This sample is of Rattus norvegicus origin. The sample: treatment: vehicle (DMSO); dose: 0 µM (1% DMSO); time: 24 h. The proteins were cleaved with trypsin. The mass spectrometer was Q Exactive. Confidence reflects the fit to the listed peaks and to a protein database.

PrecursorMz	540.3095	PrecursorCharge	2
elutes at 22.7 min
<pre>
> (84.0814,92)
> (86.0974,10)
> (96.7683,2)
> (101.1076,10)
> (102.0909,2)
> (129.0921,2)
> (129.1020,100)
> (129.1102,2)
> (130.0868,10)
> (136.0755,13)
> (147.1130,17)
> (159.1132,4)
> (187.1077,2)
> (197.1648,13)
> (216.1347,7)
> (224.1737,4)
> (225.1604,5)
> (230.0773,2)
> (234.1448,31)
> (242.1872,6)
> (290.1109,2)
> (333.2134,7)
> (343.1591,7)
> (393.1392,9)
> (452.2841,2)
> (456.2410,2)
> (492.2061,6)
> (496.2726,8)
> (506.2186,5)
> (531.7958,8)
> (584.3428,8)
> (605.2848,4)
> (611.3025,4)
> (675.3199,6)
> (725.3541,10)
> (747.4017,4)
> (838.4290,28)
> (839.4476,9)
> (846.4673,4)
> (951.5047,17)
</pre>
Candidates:
- KLINDYVSK, probability 0.99
Monoisotopic mass: 1078.6023 Da; Mass error: +2.0 ppm; Explained intensity: 90%; Bond coverage: 8 of 8; Measured neutral mass: 1078.604 Da
Explained peaks:
147.1130: y1
234.1448: y2
333.2134: y3
496.2726: y4
611.3025: y5
725.3541: y6
838.4290: y7
951.5047: y8
242.1872: b2
584.3428: b5
747.4017: b6
846.4673: b7
129.1020: y1-H2O
130.0868: y1-NH3
216.1347: y2-H2O
224.1737: b2-H2O
225.1604: b2-NH3
452.2841: b4-NH3
101.1076: a1
531.7958: precursor-NH3++
159.1132: VS-CO internal
187.1077: VS internal
230.0773: ND internal
343.1591: IND internal
393.1392: NDY internal
492.2061: NDYV internal
84.0814: K-NH3 immonium
86.0974: L/I immonium
136.0755: Y immonium